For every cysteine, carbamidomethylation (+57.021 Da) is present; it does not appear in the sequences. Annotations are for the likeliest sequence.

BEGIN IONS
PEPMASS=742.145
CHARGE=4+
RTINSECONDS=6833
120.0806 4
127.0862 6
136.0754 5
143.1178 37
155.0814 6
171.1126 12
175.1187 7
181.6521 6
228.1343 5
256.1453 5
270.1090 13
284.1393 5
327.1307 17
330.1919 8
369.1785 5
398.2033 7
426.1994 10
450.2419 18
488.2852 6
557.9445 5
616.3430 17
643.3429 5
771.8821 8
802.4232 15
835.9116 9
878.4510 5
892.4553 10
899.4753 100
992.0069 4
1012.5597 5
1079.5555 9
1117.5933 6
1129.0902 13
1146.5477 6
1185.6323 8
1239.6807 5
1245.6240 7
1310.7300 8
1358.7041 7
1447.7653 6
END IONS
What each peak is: y1 (175.1187); y4 (488.2852); y5 (616.3430); y6 (802.4232); y7 (899.4753); y7^2 (450.2419); y8 (1012.5597); y10 (1239.6807); y11 (1310.7300); y12 (1447.7653); y18^2 (1079.5555); y19^2 (1129.0902); y20^2 (1185.6323); b2 (171.1126); b3 (228.1343); a2 (143.1178); GP-CO internal (127.0862); GP internal (155.0814); PW-CO internal (256.1453); PGD internal (270.1090); PW internal (284.1393); GPGD internal (327.1307); PGDV internal (369.1785)
First choice: AVGPGDVIVTTELEHHANLIPWQELAR (confidence 0.99)
Modifications: none
Molecular formula: C133H209N37O40
Monoisotopic mass: 2964.5458 Da
Cleavages seen: 14 of 26
Protein match: Probable cysteine desulfurase (csd, P9WQ69)
Location: 118-144

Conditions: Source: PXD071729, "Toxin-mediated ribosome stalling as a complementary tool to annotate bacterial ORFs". In terms of species, the sample is from Mycobacterium tuberculosis H37Rv. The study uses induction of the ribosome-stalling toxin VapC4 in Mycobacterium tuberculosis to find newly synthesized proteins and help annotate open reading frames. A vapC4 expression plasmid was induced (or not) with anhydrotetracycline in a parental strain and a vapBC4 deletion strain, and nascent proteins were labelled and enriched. Proteins were cut into peptides with trypsin. Acquisition was done on Orbitrap Eclipse.